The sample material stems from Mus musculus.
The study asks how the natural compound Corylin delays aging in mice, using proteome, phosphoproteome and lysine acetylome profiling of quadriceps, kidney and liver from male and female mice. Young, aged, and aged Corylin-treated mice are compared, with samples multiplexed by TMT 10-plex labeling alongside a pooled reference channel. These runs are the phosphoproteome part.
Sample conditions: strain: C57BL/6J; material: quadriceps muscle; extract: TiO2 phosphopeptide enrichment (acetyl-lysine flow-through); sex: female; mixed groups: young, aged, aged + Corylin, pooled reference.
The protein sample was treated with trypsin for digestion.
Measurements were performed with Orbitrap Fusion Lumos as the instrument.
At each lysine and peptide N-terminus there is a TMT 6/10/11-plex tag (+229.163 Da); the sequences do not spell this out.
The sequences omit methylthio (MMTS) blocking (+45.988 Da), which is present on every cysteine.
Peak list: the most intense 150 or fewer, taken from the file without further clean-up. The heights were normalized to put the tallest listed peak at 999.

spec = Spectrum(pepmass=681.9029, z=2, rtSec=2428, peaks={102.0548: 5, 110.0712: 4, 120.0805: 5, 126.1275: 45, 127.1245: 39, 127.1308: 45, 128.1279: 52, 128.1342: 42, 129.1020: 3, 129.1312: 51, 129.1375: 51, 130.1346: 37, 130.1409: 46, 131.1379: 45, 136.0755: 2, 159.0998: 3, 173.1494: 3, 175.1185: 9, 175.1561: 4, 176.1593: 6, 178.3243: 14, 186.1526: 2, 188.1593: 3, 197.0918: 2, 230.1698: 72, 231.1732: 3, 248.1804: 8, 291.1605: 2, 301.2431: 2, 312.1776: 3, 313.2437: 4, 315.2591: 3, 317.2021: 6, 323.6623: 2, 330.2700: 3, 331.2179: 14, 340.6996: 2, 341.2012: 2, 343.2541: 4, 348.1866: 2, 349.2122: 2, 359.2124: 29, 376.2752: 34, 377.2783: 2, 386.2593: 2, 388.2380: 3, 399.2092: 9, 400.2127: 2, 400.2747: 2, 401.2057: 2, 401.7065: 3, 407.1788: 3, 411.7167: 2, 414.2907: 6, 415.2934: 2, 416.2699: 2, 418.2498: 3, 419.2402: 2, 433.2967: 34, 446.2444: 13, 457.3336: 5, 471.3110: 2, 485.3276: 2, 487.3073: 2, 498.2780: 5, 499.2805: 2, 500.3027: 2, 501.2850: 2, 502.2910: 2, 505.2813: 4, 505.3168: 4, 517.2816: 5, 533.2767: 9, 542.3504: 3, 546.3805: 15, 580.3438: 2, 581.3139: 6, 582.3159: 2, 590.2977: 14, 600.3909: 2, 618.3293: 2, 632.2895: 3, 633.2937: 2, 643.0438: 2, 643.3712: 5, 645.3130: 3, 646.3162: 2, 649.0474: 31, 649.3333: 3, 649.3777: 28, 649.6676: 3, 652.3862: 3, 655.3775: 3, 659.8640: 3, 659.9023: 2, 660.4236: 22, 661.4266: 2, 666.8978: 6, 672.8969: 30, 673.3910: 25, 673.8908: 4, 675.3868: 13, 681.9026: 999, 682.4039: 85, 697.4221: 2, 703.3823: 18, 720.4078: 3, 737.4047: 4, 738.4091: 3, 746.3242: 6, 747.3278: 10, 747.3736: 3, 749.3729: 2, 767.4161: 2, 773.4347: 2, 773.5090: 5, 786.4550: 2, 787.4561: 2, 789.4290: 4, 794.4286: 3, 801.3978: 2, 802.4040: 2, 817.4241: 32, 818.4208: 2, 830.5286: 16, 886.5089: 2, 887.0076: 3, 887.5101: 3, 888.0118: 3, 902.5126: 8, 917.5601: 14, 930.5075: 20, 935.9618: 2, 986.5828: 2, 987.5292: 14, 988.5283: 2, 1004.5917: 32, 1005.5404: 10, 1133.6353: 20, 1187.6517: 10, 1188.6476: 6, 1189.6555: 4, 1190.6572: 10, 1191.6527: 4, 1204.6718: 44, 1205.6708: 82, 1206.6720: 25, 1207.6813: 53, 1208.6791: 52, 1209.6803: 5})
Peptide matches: {"ESSGLNLGK": 0.99}
Chemical formula: C53[13C]8H105N13[15N]2O19
Monoisotopic mass: 1361.7920 Da
Precursor mass error: -0.6 ppm
Share of listed intensity explained: 74%
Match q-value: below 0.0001
Protein: Myozenin-1 (Myoz1, Q9JK37)
Protein's organism: Mus musculus
Order not shown by the fragments: none
Peak annotations: 376.2752 y1; 433.2967 y2; 546.3805 y3; 660.4236 y4; 773.5090 y5; 830.5286 y6; 917.5601 y7; 1004.5917 y8; 359.2124 b1; 446.2444 b2; 533.2767 b3; 590.2977 b4; 703.3823 b5; 817.4241 b6; 930.5075 b7; 987.5292 b8; 416.2699 y2-NH3; 986.5828 y8-H2O; 331.2179 a1; 418.2498 a2; 505.2813 a3; 675.3868 a5; 789.4290 a6; 902.5126 a7; 672.8969 precursor-H2O^2; 681.9026 precursor^2; 102.0548 imm(E); 230.1698 tag ion; 126.1275 tag reporter; 127.1245 tag reporter; 127.1308 tag reporter; 128.1279 tag reporter; 128.1342 tag reporter; 129.1312 tag reporter; 129.1375 tag reporter; 130.1346 tag reporter; 130.1409 tag reporter; 131.1379 tag reporter; 231.1732 tag ion isotope; 377.2783 y1 isotope; 661.4266 y4 isotope; 682.4039 precursor^2 isotope; 818.4208 b6 isotope; 988.5283 b8 isotope